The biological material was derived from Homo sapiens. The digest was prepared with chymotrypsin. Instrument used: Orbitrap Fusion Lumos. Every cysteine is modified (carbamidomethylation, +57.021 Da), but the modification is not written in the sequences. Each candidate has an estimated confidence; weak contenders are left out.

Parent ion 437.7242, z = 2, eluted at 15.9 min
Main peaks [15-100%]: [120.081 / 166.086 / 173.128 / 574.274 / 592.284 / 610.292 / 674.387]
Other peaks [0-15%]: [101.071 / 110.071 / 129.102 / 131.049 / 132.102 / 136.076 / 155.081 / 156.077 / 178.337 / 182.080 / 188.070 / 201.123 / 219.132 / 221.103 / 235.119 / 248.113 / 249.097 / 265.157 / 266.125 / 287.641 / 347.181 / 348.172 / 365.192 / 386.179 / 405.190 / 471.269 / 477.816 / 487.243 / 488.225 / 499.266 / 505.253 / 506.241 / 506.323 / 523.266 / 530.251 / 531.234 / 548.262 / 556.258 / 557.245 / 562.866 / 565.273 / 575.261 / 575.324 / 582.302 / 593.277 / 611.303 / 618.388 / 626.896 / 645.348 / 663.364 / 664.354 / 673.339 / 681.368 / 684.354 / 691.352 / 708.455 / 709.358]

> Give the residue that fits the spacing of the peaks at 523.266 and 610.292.
The spacing comes out at 87.026. That corresponds to serine (S), residue mass 87.032.

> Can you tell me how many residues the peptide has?
8 residues long.

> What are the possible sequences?
- QHVGTSVF (99%)

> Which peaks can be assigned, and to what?
a1 (101.071), imm. H (110.071), imm. F (120.081), y1 (166.086), b2-H2O (248.113), b2-NH3 (249.097), y2 (265.157), b2 (266.125), b3-H2O (347.181), b3-NH3 (348.172), b3 (365.192), b4-NH3 (405.190), b5-H2O (505.253), b5-NH3 (506.241), b5 (523.266), a6 (582.302), b6-H2O (592.284), b6-NH3 (593.277), b6 (610.292), a7 (681.368), b7-H2O (691.352), b7 (709.358)